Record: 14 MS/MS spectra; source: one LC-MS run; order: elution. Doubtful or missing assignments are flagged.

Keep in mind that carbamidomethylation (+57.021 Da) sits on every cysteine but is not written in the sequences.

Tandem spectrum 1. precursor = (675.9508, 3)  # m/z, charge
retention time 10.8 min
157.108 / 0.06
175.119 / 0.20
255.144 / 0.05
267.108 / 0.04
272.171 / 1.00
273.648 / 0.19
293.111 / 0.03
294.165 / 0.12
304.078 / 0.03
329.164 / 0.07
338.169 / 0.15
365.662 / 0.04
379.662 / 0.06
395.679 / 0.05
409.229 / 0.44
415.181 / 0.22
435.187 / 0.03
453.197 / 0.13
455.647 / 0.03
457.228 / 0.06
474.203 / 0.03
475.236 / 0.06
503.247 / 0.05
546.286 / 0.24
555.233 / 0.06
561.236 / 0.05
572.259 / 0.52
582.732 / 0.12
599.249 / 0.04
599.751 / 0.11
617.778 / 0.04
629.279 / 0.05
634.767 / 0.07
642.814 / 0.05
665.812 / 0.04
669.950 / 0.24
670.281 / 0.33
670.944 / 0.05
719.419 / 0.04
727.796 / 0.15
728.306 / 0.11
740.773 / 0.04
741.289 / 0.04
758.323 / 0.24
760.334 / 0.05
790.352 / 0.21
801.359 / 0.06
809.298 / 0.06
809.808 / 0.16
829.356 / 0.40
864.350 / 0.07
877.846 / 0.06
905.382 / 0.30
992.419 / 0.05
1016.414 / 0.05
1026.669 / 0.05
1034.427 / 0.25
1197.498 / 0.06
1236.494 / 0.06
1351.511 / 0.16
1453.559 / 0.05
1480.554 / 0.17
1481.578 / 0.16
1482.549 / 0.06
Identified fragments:
272.171 → y2
572.259 → b4
409.229 → y3
829.356 → b7
670.281 → prec-17(3+)
905.382 → y7
1034.427 → y8
758.323 → b6
546.286 → y4
669.950 → prec-18(3+)
415.181 → b7(2+)
790.352 → y6
175.119 → y1
273.648 → y4(2+)
1480.554 → b12
1351.511 → b11
338.169 → y5(2+)
727.796 → y12(2+)
453.197 → y7(2+)
294.165 → b2
634.767 → y10(2+)
329.164 → y5-18(2+)
877.846 → b14(2+)
555.233 → b4-17
1197.498 → y9
809.298 → b13(2+)
379.662 → b6(2+)
457.228 → b3
1236.494 → b10
157.108 → y1-18
801.359 → a7
255.144 → y2-17
629.279 → b5
395.679 → y6(2+)
992.419 → b8
1016.414 → y8-18
561.236 → b9(2+)
740.773 → b12(2+)
741.289 → b6-17
599.249 → y9(2+)
267.108 → EH internal
293.111 → YE internal
Peptide: RHYN[Deamidated]GEAYEDDEHHPR [0.99]
Molecular formula: C85H116N28O31
Taxon: Homo sapiens

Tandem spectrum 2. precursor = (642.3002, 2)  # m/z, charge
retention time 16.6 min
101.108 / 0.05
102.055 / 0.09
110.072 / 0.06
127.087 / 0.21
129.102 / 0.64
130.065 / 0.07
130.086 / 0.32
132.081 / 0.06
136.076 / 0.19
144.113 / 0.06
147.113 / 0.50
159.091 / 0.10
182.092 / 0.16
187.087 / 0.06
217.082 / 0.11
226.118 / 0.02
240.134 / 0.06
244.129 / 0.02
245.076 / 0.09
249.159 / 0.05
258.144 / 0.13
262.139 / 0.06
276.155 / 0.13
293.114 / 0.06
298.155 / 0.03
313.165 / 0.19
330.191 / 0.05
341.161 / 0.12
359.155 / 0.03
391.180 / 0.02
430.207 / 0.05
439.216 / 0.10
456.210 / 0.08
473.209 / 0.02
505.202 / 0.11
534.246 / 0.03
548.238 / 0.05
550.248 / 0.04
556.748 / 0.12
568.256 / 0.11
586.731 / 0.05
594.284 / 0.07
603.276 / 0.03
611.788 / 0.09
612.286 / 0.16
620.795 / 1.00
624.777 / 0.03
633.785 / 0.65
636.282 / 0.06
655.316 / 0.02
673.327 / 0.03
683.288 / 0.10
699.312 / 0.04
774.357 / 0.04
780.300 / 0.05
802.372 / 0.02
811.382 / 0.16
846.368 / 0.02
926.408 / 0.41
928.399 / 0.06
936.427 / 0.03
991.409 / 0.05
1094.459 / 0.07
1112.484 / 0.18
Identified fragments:
633.785 → prec-17(2+)
129.102 → y1-18
147.113 → y1
926.408 → y7
130.086 → y1-17
136.076 → imm Y
1112.484 → y8
811.382 → y6
276.155 → y2
258.144 → y2-18
341.161 → b2-17
556.748 → y8(2+)
568.256 → y4
217.082 → DE-28 internal
159.091 → imm W
683.288 → y5
439.216 → y3
102.055 → imm E
245.076 → DE internal
144.113 → a1
293.114 → EY internal
548.238 → y8-17(2+)
330.191 → a2
101.108 → imm K
430.207 → WDK internal
991.409 → b7-17
699.312 → b5-17
550.248 → y4-18
359.155 → DKD internal
244.129 → DK internal
473.209 → b3
Peptide: [Carbamyl]-KWDKDEYEK [0.99]
Molecular formula: C57H82N14O20
Taxon: Homo sapiens

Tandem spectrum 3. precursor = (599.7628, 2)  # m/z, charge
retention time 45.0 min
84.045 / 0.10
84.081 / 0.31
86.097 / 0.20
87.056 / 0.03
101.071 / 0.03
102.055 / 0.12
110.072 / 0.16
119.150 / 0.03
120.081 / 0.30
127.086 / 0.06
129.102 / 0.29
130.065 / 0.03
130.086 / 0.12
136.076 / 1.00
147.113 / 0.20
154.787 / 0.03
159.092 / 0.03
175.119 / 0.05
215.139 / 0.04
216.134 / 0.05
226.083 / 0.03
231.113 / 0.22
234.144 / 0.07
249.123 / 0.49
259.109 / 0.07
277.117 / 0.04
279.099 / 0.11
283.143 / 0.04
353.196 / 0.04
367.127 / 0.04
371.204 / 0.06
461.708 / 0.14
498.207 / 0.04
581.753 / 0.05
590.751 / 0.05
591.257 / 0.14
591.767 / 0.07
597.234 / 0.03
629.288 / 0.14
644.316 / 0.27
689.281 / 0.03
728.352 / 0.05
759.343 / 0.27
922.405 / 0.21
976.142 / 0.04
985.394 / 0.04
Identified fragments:
136.076 → imm Y
249.123 → a2
84.081 → imm K-17
120.081 → imm F
129.102 → y1-18
759.343 → y6
644.316 → y5
922.405 → y7
147.113 → y1
110.072 → imm H
461.708 → y7(2+)
102.055 → a1
130.086 → y1-17
279.099 → YD internal
84.045 → imm E-18
234.144 → y2
259.109 → b2-18
371.204 → y3
216.134 → y2-18
590.751 → prec-18(2+)
277.117 → b2
498.207 → SWHS internal
353.196 → y3-18
159.092 → imm W
Peptide: EFYDSWHSK [0.99]
Molecular formula: C56H71N13O17
Taxon: Homo sapiens

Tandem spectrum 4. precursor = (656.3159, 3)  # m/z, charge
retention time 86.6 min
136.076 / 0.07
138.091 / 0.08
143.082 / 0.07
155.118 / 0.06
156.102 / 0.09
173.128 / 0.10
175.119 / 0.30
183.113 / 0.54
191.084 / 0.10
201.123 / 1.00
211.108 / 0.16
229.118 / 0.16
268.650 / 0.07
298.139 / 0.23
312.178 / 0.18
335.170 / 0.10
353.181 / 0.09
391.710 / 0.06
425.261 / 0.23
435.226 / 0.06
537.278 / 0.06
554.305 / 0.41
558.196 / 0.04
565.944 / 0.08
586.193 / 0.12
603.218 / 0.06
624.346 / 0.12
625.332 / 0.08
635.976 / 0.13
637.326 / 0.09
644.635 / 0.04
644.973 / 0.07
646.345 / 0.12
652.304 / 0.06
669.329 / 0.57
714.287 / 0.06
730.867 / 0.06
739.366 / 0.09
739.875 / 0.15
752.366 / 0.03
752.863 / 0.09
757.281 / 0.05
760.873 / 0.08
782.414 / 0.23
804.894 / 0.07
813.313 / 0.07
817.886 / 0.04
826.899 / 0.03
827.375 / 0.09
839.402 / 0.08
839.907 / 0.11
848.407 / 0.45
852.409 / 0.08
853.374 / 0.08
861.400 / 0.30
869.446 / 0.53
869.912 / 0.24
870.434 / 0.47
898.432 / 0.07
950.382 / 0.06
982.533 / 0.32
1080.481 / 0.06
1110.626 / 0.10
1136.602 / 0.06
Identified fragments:
201.123 → LS internal
669.329 → y5
183.113 → LS-18 internal
869.446 → y7
848.407 → y14(2+)
554.305 → y4
982.533 → y8
175.119 → y1
425.261 → y3
782.414 → y6
312.178 → y2
229.118 → LD internal
624.346 → y10(2+)
839.907 → y14-18(2+) M+1
1110.626 → y9
173.128 → LS-28 internal
335.170 → y5(2+)
739.366 → y12(2+)
565.944 → y14(3+)
839.402 → y14-18(2+)
268.650 → y4-18(2+)
804.894 → y13(2+)
537.278 → y4-17
1080.481 → b9-18
652.304 → y5-17
435.226 → y7(2+)
391.710 → y6(2+)
Peptide: [Carbamyl]-EVSMDDHKLSLDELHR [0.99]
Molecular formula: C81H131N25O30S
Taxon: Homo sapiens

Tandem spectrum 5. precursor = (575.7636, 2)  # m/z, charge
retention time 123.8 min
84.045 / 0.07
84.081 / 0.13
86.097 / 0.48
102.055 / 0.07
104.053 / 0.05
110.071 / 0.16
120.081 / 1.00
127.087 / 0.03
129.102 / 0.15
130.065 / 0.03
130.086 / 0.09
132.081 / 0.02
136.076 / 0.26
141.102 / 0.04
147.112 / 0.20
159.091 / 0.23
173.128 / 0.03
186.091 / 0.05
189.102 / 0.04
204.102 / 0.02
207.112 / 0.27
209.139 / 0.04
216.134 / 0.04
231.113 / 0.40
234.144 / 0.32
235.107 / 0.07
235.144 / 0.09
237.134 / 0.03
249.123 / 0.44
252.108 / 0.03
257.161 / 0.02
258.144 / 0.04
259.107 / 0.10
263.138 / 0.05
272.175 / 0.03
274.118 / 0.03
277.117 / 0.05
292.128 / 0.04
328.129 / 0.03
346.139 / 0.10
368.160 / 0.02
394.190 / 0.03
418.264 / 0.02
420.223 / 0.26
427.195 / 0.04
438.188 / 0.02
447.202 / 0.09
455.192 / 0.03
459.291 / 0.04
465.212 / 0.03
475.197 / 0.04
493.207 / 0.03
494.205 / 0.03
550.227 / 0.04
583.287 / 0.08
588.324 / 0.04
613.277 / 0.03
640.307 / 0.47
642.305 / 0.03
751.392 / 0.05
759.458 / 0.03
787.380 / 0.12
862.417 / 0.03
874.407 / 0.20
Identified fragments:
120.081 → imm F
640.307 → y5
249.123 → a2
234.144 → y2
207.112 → FS-28 internal
420.223 → y3
136.076 → imm Y
159.091 → imm W
874.407 → y7
147.112 → y1
129.102 → y1-18
84.081 → imm K-17
787.380 → y6
346.139 → b3-18
259.107 → b2-18
130.086 → y1-17
583.287 → y4
102.055 → a1
235.107 → FS internal
84.045 → imm E-18
277.117 → b2
550.227 → b5-18
216.134 → y2-18
292.128 → SFG internal
274.118 → WS internal
494.205 → GYWS internal
455.192 → SFGY internal
493.207 → b4-18
394.190 → y6(2+)
368.160 → FGY internal
Peptide: EFSFGYWSK [0.99]
Molecular formula: C57H71N11O15
Taxon: Homo sapiens

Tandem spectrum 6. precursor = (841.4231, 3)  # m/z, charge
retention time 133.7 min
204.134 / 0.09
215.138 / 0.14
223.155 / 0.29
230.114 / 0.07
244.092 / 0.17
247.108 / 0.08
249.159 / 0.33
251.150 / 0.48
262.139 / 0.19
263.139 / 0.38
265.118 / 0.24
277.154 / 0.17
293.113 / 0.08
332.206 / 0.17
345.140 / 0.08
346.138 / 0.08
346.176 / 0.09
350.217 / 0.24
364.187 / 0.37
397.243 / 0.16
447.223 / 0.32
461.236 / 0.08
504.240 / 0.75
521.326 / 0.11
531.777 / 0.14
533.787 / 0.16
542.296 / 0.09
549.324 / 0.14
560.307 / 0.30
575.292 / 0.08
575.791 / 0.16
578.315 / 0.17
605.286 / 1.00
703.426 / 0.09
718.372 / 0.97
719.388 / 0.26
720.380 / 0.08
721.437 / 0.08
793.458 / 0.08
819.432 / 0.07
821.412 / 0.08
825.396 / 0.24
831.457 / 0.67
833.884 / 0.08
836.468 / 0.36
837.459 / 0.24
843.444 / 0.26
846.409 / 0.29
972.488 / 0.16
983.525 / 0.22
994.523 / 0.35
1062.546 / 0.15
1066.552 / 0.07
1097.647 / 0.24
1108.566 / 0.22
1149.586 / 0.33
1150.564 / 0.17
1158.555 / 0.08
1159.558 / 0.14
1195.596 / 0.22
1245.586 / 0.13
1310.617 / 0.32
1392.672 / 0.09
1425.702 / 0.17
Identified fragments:
605.286 → y6
718.372 → y7
504.240 → y5
831.457 → y8
251.150 → b2
836.468 → b7
994.523 → y9
249.159 → YL-28 internal
447.223 → y4
1310.617 → y12
223.155 → a2
846.409 → b14(2+)
350.217 → b3
983.525 → b8
1195.596 → y11
1108.566 → y10
262.139 → y2
332.206 → b3-18
277.154 → YL internal
244.092 → QD internal
533.787 → b9-18(2+)
215.138 → LT internal
521.326 → b4
703.426 → b6-18
345.140 → TQD internal
721.437 → b6
230.114 → TQ internal
819.432 → b7-17
1066.552 → b9-18
Peptide: HIVK[Carbamyl]TVDFTQDSNYLLTGGQDK [0.95]
Molecular formula: C110H172N30O38
Taxon: Homo sapiens

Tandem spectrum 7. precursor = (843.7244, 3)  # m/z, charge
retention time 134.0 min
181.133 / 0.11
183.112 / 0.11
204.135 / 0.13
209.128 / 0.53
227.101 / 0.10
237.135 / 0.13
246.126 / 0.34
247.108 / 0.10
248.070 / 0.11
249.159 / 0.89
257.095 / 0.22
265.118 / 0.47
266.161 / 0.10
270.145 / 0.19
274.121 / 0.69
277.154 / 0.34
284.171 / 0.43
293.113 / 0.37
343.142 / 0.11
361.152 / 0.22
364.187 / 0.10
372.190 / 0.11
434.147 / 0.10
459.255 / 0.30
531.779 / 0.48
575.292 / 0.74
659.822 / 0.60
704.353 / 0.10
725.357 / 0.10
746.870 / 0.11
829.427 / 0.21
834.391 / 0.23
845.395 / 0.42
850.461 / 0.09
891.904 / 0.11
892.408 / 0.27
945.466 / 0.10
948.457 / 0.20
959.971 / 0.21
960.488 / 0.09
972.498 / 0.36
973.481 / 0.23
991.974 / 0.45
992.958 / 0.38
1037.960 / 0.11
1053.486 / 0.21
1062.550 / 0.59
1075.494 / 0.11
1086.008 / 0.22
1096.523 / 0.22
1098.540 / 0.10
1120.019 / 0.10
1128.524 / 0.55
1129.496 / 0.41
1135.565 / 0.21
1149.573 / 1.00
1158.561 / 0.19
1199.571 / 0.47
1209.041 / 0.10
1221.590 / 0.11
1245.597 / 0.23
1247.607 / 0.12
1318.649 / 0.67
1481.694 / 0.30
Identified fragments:
274.121 → b2
659.822 → y11-18(2+)
1128.524 → y19(2+)
1199.571 → y10
991.974 → y17(2+)
284.171 → y2
246.126 → a2
834.391 → y14(2+)
1096.523 → y19-64(2+)
361.152 → b3
959.971 → y17-64(2+)
1135.565 → y10-64
948.457 → y16(2+)
343.142 → b3-18
891.904 → y15(2+)
266.161 → y2-18
1120.019 → y19-17(2+)
434.147 → CSW internal
Peptide: ICSWSLDMLSHPQDSM[Oxidation]ELVHK [0.90]
Molecular formula: C108H169N29O35S3
Taxon: Homo sapiens

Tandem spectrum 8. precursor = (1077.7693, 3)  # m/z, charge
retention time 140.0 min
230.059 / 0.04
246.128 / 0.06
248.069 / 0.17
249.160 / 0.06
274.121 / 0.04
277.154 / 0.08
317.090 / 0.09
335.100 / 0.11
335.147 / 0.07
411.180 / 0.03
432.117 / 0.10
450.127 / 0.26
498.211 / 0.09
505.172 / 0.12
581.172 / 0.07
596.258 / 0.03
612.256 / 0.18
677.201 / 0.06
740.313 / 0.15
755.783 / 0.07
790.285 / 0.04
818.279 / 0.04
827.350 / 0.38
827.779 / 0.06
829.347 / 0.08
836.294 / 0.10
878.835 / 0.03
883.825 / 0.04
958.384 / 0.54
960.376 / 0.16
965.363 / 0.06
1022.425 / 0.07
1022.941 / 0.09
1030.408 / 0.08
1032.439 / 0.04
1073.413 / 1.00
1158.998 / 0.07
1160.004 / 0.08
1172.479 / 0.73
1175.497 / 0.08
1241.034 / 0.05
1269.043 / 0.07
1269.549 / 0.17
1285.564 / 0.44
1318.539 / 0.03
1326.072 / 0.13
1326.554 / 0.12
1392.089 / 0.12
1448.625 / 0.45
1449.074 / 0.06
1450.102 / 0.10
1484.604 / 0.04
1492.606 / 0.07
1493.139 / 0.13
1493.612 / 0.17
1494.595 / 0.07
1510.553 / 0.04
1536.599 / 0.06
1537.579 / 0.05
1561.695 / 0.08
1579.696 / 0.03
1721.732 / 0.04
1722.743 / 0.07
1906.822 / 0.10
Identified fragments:
1073.413 → y8
1172.479 → y9
958.384 → y7
1448.625 → y11
1285.564 → y10
827.350 → y6
450.127 → b4
612.256 → y4
248.069 → b2
1269.549 → y20(2+) M+1
740.313 → y5
1326.072 → y21(2+)
335.100 → b3
432.117 → b4-18
1906.822 → y15
498.211 → y3
317.090 → b3-18
1561.695 → y12
1030.408 → b17(2+)
277.154 → IY internal
1269.043 → y20(2+)
1722.743 → y13 M+1
1492.606 → y24(2+)
335.147 → y2
581.172 → b5
1158.998 → y18(2+)
755.783 → b13(2+)
965.363 → b16-17(2+)
677.201 → b6-18
249.160 → IY-28 internal
1449.074 → b24(2+)
246.128 → CL-28 internal
883.825 → b15-17(2+)
1721.732 → y13
274.121 → CL internal
1510.553 → b13
230.059 → b2-18
411.180 → CLH internal
Peptide: CSSDMNGYCLHGQCIYLVDMSQNYCR [0.99]
Molecular formula: C131H199N39O45S6
Taxon: Homo sapiens

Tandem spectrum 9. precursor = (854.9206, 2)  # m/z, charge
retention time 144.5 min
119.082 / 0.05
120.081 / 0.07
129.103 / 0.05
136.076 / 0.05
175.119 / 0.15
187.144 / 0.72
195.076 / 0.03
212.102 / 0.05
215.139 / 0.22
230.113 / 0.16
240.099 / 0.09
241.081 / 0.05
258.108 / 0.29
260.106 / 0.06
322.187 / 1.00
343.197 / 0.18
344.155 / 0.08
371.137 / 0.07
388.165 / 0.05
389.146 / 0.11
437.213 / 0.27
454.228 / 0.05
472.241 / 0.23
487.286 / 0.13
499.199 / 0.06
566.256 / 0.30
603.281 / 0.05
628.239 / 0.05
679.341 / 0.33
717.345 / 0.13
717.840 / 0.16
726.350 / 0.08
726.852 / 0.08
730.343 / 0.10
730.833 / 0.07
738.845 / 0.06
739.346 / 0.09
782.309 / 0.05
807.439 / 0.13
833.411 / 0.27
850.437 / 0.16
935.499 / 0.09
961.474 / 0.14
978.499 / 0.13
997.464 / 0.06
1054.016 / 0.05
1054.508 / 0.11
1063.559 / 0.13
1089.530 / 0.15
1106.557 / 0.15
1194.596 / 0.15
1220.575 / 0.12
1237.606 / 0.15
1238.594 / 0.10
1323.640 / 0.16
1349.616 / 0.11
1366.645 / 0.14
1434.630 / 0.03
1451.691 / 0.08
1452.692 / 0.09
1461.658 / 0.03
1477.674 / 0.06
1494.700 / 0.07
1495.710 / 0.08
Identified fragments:
322.187 → y2
187.144 → a2
679.341 → y5
566.256 → y4
258.108 → QE internal
833.411 → y6-17
437.213 → y3
472.241 → b4
215.139 → b2
343.197 → b3
850.437 → y6
230.113 → QE-28 internal
1106.557 → y8
175.119 → y1
1089.530 → y8-17
1237.606 → y9
1366.645 → y10
961.474 → y7-17
978.499 → y7
1220.575 → y9-17
1349.616 → y10-17
389.146 → QEM internal
240.099 → QE-18 internal
739.346 → y11-17(2+)
1495.710 → y11 M+1
371.137 → QEM-18 internal
120.081 → imm F
1494.700 → y11
1477.674 → y11-17
738.845 → y11-18(2+)
260.106 → MQ internal
603.281 → b5
454.228 → b4-18
388.165 → MQQ internal
Peptide: TIQEMQQK[Carbamyl]LEDFR [0.99]
Molecular formula: C72H117N21O25S
Taxon: Homo sapiens

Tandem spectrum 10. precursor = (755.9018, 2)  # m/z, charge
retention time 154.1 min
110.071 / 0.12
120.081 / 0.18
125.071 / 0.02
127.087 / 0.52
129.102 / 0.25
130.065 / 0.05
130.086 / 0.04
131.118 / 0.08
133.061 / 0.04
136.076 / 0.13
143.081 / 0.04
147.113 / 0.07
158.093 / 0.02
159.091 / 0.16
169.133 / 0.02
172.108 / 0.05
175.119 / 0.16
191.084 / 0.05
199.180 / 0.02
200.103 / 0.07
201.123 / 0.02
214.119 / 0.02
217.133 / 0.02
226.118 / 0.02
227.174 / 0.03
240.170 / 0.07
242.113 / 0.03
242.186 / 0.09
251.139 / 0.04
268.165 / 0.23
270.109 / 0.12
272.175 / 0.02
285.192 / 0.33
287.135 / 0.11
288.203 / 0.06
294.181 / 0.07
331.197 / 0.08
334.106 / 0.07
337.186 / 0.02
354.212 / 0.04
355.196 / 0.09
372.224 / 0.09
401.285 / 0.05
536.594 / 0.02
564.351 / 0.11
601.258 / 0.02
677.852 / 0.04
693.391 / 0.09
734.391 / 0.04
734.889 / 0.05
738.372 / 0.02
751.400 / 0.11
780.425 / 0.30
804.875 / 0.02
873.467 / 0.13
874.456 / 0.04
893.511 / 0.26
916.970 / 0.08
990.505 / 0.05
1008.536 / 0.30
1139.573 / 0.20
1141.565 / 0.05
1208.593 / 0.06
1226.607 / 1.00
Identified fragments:
1226.607 → y10
285.192 → b2
1008.536 → y8
780.425 → y6
893.511 → y7
129.102 → a1
268.165 → b2-17
1139.573 → y9
175.119 → y1
136.076 → imm Y
564.351 → y4
372.224 → b3
355.196 → b3-17
693.391 → y5
334.106 → SMD internal
288.203 → y2
1208.593 → y10-18
401.285 → y3
677.852 → y11(2+)
354.212 → b3-18
227.174 → II internal
601.258 → b5-17
199.180 → II-28 internal
201.123 → LS internal
158.093 → y1-17
Peptide: [Carbamyl]-LKSMDLSEYIIR [0.99]
Molecular formula: C66H111N17O21S
Taxon: Homo sapiens

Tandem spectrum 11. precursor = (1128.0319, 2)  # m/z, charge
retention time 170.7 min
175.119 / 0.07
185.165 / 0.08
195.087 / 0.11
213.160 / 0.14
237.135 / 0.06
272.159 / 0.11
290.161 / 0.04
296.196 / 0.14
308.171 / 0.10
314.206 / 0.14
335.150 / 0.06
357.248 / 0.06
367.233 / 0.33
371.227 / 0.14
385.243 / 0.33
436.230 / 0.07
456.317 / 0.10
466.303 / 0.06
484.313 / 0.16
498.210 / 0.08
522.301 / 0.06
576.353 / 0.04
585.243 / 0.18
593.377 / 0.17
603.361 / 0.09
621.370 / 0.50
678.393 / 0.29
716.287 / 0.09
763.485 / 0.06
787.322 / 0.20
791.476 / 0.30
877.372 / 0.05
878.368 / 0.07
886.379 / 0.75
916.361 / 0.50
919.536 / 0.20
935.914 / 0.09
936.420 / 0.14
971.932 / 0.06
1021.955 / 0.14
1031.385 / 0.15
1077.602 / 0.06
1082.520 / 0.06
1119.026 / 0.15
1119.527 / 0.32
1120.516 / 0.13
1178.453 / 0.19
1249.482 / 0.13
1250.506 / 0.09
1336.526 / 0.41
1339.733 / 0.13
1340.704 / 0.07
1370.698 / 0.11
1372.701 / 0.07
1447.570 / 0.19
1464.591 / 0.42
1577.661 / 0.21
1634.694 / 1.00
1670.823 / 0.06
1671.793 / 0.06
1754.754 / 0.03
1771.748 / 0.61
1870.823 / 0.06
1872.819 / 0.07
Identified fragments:
1634.694 → y14
886.379 → y15(2+)
1771.748 → y15
621.370 → b6
916.361 → y7
1464.591 → y12
1336.526 → y11
385.243 → b4
367.233 → b4-18
1119.527 → prec-17(2+)
791.476 → b8
678.393 → b7
1577.661 → y13
919.536 → b9
787.322 → y6
1178.453 → y9
1447.570 → y12-17
585.243 → y4
593.377 → a6
484.313 → b5
1119.026 → prec-18(2+)
1031.385 → y8
314.206 → b3
1021.955 → y18(2+)
296.196 → b3-18
936.420 → y16(2+) M+1
213.160 → b2
1249.482 → y10
195.087 → HG internal
272.159 → TAV internal
456.317 → a5
308.171 → AVH internal
603.361 → b6-18
935.914 → y16(2+)
716.287 → y5
498.210 → y3
185.165 → a2
436.230 → HGIQ internal
175.119 → y1
1670.823 → b16
466.303 → b5-18
237.135 → VH internal
1077.602 → b11
763.485 → a8
357.248 → a4
335.150 → y2
1870.823 → y16
877.372 → y15-18(2+)
Peptide: VLTAVHGIQSAFDEAMSYCR [0.99]
Molecular formula: C97H151N27O31S2
Taxon: Homo sapiens

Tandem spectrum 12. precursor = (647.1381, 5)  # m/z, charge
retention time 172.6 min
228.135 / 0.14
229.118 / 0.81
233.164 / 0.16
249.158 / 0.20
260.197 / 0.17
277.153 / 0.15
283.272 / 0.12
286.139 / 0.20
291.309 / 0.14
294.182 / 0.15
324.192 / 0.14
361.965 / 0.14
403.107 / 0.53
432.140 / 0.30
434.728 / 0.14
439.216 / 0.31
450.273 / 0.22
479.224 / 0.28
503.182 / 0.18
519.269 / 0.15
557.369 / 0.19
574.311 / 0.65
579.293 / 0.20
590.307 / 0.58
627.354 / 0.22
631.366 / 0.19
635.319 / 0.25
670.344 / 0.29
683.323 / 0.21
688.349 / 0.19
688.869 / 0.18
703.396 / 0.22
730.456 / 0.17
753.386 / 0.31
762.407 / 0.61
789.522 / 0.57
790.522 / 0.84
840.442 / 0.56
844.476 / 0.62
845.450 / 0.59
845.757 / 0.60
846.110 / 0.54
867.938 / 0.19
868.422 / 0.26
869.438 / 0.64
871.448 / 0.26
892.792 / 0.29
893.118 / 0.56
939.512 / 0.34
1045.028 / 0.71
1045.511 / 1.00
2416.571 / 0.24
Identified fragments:
229.118 → b2
1045.028 → y19(2+)
574.311 → y10(2+)
590.307 → y5
840.442 → y7
939.512 → y8
439.216 → b4-18
892.792 → y25(3+)
703.396 → y6
286.139 → DVA internal
867.938 → y15(2+)
519.269 → y4
324.192 → b3-18
Peptide: EVLDVAAGM[Oxidation]IKPGVTTEEIDHAVHLACIAR [0.90]
Molecular formula: C139H231N39O45S2
Taxon: Homo sapiens

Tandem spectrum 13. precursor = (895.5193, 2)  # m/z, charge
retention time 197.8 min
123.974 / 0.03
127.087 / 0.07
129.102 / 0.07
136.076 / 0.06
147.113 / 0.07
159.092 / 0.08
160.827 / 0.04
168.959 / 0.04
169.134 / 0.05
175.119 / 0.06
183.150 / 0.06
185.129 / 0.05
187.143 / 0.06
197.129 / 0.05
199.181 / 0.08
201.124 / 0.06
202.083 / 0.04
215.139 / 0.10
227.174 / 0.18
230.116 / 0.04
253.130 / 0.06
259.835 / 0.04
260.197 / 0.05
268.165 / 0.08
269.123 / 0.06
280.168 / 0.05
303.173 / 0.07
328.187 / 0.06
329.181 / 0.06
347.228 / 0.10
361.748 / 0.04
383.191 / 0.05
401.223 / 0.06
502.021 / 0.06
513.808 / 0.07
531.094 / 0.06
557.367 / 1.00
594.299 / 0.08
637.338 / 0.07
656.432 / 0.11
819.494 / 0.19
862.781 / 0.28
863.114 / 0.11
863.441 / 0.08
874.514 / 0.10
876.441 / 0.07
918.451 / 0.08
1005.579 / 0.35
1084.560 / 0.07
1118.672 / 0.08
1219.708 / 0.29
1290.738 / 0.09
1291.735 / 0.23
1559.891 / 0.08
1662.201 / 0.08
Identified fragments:
557.367 → y5
1005.579 → y8
1219.708 → y10
819.494 → y7
656.432 → y6
215.139 → b2
347.228 → y3
1290.738 → y11
1118.672 → y9
159.092 → imm W
129.102 → y1-18
147.113 → y1
329.181 → b3
136.076 → imm Y
187.143 → a2
201.124 → LS internal
197.129 → b2-18
260.197 → y2
Peptide: LTNK[Carbamyl]ATLWYVPLSLK [0.65]; or [Carbamyl]-LTNKATLWYVPLSLK [0.35]
Positional isomers that this scan does not fully resolve.
Taxon: Homo sapiens

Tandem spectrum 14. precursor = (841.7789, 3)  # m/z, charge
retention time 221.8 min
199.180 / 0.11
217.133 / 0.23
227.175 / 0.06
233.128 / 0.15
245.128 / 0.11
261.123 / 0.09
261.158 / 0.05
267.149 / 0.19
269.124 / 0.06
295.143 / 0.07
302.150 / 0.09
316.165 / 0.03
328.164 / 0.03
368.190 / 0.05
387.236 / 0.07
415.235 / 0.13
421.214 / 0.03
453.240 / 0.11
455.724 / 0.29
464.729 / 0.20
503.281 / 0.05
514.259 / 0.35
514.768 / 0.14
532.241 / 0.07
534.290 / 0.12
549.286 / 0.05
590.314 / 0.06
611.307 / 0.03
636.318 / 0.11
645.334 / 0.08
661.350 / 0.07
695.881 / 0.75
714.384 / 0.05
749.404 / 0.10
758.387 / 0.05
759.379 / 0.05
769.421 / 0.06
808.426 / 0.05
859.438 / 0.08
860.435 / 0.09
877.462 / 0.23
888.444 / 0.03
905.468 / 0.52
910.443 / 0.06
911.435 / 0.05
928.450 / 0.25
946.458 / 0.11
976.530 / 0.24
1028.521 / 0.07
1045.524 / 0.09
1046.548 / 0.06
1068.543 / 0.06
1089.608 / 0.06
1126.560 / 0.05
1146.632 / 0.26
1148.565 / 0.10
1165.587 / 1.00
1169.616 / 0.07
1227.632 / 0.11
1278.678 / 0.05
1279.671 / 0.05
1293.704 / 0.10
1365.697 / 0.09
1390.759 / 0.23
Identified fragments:
1165.587 → y10
905.468 → y8
514.259 → b4
928.450 → b8-18
217.133 → PF-28 internal
464.729 → b8-18(2+)
233.128 → PY-28 internal
946.458 → b8
245.128 → PF internal
1227.632 → b11-18
453.240 → y8(2+)
1148.565 → y10-17
261.123 → PY internal
860.435 → b7 M+1
1365.697 → y12
1045.524 → b9
859.438 → b7
1028.521 → b9-17
532.241 → PFASE internal
661.350 → y6
1068.543 → y9
269.124 → b2-17
590.314 → y5
758.387 → b6
261.158 → y2
503.281 → y4
1279.671 → y11 M+1
1278.678 → y11
808.426 → y7
368.190 → b3-17
611.307 → b5
421.214 → b7-18(2+)
888.444 → y8-17
316.165 → PFA internal
Peptide: [Carbamyl]-KNVEPFTSVLSLPYPFASEINK [0.99]
Molecular formula: C117H179N27O35
Taxon: Homo sapiens

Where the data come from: Taxon: Homo sapiens. Sample details: strain: LoVo. Digest: trypsin. Peptide fragmentation: HCD.